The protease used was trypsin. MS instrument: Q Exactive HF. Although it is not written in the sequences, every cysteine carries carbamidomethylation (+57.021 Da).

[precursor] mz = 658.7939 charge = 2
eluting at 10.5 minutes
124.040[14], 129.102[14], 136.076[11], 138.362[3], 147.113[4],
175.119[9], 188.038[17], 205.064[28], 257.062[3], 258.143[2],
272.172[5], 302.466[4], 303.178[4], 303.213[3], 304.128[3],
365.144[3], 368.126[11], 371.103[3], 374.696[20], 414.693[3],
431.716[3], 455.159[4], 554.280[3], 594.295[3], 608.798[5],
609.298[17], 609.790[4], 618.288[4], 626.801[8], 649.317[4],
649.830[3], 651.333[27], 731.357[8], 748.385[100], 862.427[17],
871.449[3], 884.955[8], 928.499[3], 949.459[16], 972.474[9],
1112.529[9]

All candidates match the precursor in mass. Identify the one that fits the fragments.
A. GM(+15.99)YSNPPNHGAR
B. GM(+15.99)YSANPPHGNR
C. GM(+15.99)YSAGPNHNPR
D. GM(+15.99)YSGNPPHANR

A fits best. Per candidate, the matched b and y ions number 13 for A, 8 for B, 9 for C and 8 for D.

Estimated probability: 99%
Fragment ions:
ion	m/z
y_1	175.119
y_3	303.178
y_5	554.280
y_6	651.333
y_7	748.385
y_7^2	374.696
y_8	862.427
y_8^2	431.716
y_9	949.459
y_10	1112.529
b_2	205.064
b_3	368.126
b_4	455.159
y_7-NH3	731.357
b_3-CH4SO	304.128
int YSN	365.144
immonium Y	136.076